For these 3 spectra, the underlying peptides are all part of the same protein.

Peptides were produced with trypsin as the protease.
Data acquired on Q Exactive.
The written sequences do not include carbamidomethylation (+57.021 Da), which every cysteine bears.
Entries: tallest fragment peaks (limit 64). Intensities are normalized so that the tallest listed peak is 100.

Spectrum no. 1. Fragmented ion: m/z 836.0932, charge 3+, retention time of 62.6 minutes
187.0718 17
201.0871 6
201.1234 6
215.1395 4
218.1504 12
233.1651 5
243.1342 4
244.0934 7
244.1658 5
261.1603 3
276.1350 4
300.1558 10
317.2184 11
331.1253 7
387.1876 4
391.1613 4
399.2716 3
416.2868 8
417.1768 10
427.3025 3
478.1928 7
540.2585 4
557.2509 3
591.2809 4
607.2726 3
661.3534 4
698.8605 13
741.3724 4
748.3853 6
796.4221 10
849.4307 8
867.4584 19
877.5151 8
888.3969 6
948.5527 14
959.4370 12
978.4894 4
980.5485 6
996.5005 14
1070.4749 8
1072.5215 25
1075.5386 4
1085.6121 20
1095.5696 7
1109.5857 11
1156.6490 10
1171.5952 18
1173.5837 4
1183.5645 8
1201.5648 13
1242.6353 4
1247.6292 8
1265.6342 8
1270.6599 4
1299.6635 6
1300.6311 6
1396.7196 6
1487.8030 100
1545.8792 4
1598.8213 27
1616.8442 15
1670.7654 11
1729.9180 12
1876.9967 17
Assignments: 187.0718 (b2), 201.1234 (y2-NH3), 215.1395 (internal EL-CO), 218.1504 (y2), 233.1651 (internal FI-CO), 243.1342 (internal EL), 244.0934 (internal DQ), 261.1603 (internal FI), 276.1350 (internal QF), 300.1558 (b3), 317.2184 (y3), 331.1253 (internal SDQ), 387.1876 (b4), 391.1613 (internal DQF), 416.2868 (y4), 478.1928 (internal SDQF), 540.2585 (internal PSFAH), 877.5151 (y8), 948.5527 (y9), 1085.6121 (y10), 1156.6490 (y11), 1487.8030 (y14), 1598.8213 (y15-H2O), 1616.8442 (y15), 1729.9180 (y16), 1876.9967 (y17)
Best candidate: GELSDQFIEPSFAHANYAIVVAK, 99%

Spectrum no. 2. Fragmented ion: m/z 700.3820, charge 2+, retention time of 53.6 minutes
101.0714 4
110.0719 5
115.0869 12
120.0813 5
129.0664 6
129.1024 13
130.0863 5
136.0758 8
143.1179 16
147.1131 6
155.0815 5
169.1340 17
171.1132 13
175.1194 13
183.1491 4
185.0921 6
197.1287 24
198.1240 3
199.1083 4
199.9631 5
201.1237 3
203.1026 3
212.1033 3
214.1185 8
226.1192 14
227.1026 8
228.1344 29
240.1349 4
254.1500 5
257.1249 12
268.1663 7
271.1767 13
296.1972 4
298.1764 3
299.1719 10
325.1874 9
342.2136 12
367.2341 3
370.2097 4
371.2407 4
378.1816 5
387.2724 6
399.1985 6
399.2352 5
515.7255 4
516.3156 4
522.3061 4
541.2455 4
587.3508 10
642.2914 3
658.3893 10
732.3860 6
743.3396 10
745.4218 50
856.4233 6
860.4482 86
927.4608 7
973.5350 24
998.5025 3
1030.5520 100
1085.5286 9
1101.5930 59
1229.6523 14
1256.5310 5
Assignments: 101.0714 (internal GA-CO), 129.0664 (internal GA), 143.1179 (a2), 171.1132 (b2), 175.1194 (y1), 228.1344 (b3), 257.1249 (internal GAAG), 271.1767 (a4), 299.1719 (b4), 342.2136 (a5), 370.2097 (b5), 387.2724 (y3), 516.3156 (y4), 522.3061 (b7-H2O), 587.3508 (y5), 658.3893 (y6), 745.4218 (y7), 860.4482 (y8), 973.5350 (y9), 1030.5520 (y10), 1101.5930 (y11), 1229.6523 (y13)
Best candidate: GLGAAGIDSAAELVR, 99%

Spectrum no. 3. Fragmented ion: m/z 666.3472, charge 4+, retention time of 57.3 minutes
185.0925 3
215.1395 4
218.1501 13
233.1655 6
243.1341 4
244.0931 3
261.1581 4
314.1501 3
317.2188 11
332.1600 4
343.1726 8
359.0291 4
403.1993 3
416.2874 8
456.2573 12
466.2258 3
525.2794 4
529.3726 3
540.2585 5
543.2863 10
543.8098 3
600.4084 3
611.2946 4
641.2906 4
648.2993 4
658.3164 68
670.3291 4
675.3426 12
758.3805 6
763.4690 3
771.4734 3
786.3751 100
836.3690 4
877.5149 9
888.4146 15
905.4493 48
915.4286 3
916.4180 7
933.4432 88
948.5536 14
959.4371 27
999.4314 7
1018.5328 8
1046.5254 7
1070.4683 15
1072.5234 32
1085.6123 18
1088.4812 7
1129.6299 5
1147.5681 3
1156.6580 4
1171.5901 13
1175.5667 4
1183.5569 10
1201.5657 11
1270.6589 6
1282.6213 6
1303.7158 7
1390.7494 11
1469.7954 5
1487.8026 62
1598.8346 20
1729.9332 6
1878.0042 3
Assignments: 185.0925 (internal PS), 215.1395 (internal EL-CO), 218.1501 (y2), 233.1655 (internal FI-CO), 243.1341 (internal EL), 244.0931 (internal DQ), 261.1581 (internal FI), 314.1501 (internal PSF-H2O), 317.2188 (y3), 332.1600 (internal PSF), 343.1726 (b3), 403.1993 (internal PSFA), 416.2874 (y4), 456.2573 (b4), 525.2794 (b5-H2O), 529.3726 (y5), 540.2585 (internal PSFAH), 543.2863 (b5), 600.4084 (y6), 611.2946 (internal PSFAHA), 641.2906 (b6-NH3), 658.3164 (b6), 758.3805 (a7), 763.4690 (y7), 786.3751 (b7), 877.5149 (y8), 905.4493 (a8), 915.4286 (b8-H2O), 916.4180 (b8-NH3), 933.4432 (b8), 948.5536 (y9), 1018.5328 (a9), 1046.5254 (b9), 1085.6123 (y10), 1147.5681 (a10), 1156.6580 (y11), 1175.5667 (b10), 1303.7158 (y12), 1390.7494 (y13), 1469.7954 (y14-H2O), 1487.8026 (y14), 1598.8346 (y15-H2O), 1729.9332 (y16)
Best candidate: RGELSDQFIEPSFAHANYAIVVAK, 99%

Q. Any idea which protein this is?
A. DUF6305 domain-containing protein (FUT82_07265, A0A0B7GP74, Treponema phagedenis).

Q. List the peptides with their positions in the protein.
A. GLGAAGIDSAAELVR (107-121), RGELSDQFIEPSFAHANYAIVVAK (147-170), GELSDQFIEPSFAHANYAIVVAK (148-170).

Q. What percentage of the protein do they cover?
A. The coverage comes to 39 of 206 residues, or 19%.